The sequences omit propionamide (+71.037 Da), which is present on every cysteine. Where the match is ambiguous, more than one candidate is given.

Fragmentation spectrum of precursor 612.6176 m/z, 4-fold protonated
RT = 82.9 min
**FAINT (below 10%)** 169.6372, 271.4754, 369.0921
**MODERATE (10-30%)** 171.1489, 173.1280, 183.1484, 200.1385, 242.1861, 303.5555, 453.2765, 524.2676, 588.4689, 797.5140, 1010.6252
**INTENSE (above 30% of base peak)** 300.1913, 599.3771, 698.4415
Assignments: {"y5": 599.3771, "y5 2+": 300.1913, "y6 +V": 698.4415, "y7 +V": 797.5140, "y10 +GGV": 1010.6252, "b2 +IK": 242.1861}
Proposed sequence: IKPTTLQVENISIGGVVVPLELK
How sure: 60%

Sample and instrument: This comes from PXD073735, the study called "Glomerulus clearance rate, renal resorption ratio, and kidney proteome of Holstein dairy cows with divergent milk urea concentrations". Taxonomy: Bos taurus. Sample details: strain: German Holstein; material: kidney cortex and medulla; medium: total mixed ration, 15% crude protein. The digestion used trypsin. Measurements were performed with Q Exactive HF as the instrument.